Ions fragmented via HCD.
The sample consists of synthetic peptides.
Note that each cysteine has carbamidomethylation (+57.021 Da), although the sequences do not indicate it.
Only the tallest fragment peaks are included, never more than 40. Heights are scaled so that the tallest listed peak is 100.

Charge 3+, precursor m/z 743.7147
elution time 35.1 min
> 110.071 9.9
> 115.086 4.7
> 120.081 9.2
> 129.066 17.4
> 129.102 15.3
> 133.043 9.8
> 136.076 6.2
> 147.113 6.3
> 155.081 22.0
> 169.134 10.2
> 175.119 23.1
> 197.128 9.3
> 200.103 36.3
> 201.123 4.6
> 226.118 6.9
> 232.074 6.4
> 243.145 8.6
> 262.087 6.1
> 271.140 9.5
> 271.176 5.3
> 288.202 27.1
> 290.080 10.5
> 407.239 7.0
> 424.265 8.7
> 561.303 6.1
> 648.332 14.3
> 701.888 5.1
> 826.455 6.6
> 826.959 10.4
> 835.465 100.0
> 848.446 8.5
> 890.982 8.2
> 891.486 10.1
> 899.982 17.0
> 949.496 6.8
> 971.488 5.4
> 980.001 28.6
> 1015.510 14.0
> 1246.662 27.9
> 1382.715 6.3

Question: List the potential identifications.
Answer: AGAACEPVARPSLTSISSGELR
Estimated confidence: almost certain, 99%

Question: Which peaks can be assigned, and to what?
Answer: y16²⁺ at 835.465; b3 at 200.103; y18²⁺ at 980.001; y12 at 1246.662; y2 at 288.202; y1 at 175.119; b2 at 129.066; y17²⁺ at 899.982; y6 at 648.332; y19²⁺ at 1015.510; internal-CE at 290.080; y16-NH3²⁺ at 826.959; internal-PV-CO at 169.134; y17-H2O²⁺ M+1 at 891.486; imm(C(cam)) at 133.043; b4 at 271.140; internal-PV at 197.128; internal-PVAR at 424.265; a4 at 243.145; y8 at 848.446; y17-H2O²⁺ at 890.982; y9 at 949.496; y16-H2O²⁺ at 826.455; internal-AC at 232.074; y5 at 561.303; internal-CE-CO at 262.087; y2-NH3 at 271.176; y13²⁺ at 701.888; internal-SL at 201.123

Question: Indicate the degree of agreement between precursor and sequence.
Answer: m/z (calc) = 743.7146; error = +0.2 ppm.

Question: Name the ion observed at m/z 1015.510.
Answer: The m/z 1015.510 peak is y19²⁺, meaning the last 19 residues (ACEPVARPSLTSISSGELR), charge 2+.

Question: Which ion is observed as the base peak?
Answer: The m/z 835.465 peak is y16²⁺, meaning the last 16 residues (PVARPSLTSISSGELR), charge 2+.

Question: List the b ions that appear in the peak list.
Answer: b2, b3 and b4.